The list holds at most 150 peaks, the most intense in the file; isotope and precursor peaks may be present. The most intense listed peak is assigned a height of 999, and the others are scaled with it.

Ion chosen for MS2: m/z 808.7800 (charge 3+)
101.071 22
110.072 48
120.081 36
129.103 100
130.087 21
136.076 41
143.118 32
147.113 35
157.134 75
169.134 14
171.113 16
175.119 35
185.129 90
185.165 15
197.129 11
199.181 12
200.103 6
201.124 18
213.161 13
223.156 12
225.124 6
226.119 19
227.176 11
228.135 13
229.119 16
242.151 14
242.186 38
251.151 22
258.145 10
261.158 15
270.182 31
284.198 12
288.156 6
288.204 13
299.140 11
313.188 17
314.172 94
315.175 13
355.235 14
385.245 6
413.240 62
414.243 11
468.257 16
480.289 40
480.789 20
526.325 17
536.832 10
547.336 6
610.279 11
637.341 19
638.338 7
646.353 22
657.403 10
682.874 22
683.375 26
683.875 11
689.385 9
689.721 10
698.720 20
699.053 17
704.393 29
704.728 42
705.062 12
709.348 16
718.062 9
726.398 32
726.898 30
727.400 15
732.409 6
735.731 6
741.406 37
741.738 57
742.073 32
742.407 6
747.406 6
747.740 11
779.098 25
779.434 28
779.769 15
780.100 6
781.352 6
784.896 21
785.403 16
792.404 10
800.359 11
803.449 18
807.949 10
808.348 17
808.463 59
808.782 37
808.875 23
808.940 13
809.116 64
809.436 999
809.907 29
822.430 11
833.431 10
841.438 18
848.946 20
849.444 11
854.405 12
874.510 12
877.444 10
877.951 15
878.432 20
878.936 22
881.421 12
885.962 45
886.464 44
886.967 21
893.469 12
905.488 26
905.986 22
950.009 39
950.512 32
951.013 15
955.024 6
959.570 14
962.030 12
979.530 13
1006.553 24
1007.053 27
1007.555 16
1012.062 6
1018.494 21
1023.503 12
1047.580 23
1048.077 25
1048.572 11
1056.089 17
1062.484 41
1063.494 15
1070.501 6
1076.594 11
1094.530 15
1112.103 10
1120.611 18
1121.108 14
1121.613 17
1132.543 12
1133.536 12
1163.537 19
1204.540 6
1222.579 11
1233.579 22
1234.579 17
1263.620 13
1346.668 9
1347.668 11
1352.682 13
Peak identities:
y4	468.257
y7 +EEQ	854.405
y11	1352.682
y15²⁺	885.962
y16²⁺ +K	950.009
y17²⁺ +I	1006.553
y18²⁺ +V	1056.089
y18³⁺	704.393
y19²⁺ +E	1120.611
y19³⁺	747.406
b2 +AL	185.129
b3 +E	314.172
b4 +V	413.240
b5 +I	526.325
b9	959.570
b9²⁺	480.289
b10²⁺ +I	536.832
b12²⁺ +LQ	657.403
b18²⁺	1047.580
y3-H2O	313.188
y4-NH3²⁺	226.119
y10-NH3	1222.579
y15-NH3²⁺	877.444
y19-NH3²⁺	1112.103
a2	157.134
a4	385.245
parent³⁺	808.782
internal-ILQ	355.235
Imm-Q	101.071
Imm-H	110.072
b3 13C	315.175
b4 13C	414.243
b9²⁺ 13C	480.789
y18³⁺ 13C	704.728
y18³⁺ 13C2	705.062
y19³⁺ 13C	747.740
parent³⁺ 13C	809.116
y15-NH3²⁺ 13C	877.951
y15²⁺ 13C	886.464
y15²⁺ 13C2	886.967
y16²⁺ 13C	950.512
y16²⁺ 13C2	951.013
y17²⁺ 13C	1007.053
y17²⁺ 13C2	1007.555
b18²⁺ 13C	1048.077
b18²⁺ 13C2	1048.572
y19²⁺ 13C	1121.108
y19²⁺ 13C2	1121.613
Candidate sequences:
- ALEVIKPAHILQEKEEQHQLA: 99%
Mods: none
Elemental formula: C108H178N30O33
Cleavages seen: 11 of 20
Organism: Homo sapiens
Measured neutral mass: 2423.318 Da

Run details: This sample is of Homo sapiens origin. Note that fragmentation was by HCD.